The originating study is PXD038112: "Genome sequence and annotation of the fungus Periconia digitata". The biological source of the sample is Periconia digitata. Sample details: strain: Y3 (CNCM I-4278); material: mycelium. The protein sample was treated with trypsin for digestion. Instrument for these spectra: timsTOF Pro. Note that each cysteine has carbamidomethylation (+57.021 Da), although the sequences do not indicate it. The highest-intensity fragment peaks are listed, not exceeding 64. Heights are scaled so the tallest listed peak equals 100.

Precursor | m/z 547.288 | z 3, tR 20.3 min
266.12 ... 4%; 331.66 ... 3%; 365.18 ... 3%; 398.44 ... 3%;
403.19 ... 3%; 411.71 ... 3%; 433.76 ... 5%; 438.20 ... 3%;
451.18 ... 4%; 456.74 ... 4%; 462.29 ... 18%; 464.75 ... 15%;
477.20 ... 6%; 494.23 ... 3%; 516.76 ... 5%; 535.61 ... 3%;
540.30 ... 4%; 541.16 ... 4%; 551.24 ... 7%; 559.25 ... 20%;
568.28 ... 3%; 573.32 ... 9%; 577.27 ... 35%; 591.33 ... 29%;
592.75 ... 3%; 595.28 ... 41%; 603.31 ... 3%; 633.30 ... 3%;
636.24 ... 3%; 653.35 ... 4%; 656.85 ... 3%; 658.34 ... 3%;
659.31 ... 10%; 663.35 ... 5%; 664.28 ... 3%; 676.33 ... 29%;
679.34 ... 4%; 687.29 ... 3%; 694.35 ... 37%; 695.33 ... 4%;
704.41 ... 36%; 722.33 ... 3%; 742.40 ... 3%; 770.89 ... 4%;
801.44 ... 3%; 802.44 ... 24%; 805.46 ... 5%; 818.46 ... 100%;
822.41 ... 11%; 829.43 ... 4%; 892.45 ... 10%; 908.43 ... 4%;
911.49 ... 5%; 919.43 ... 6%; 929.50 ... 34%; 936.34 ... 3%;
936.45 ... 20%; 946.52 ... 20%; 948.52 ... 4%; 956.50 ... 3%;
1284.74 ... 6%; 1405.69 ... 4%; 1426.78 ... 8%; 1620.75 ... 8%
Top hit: QHVETVQNLETTLK (confidence 0.99)
Elemental formula: C70H118N20O25; Calculated mass: 1638.8577 Da; Explained intensity: 68%; Bond coverage: 8 of 13; Protein match: Kinesin motor domain-containing protein (PDIGIT_LOCUS701, A0A9W4XDF8); Location: 1225-1238; Organism: Periconia digitata; Neutral mass: 1638.842 Da
Annotation:
ion	m/z
y4	462.29
y5	591.33
y6	704.41
y7	818.46
y8	946.52
b2	266.12
b4	494.23
b5	595.28
b6	694.35
b7	822.41
b7^2	411.71
b8	936.45
y5-18	573.32
y7-17	801.44
y8-17	929.50
y8-18^2	464.75
b4-17	477.20
b5-18	577.27
b6-18	676.33
b7-17^2	403.19
b8-17	919.43
b9-17^2	516.76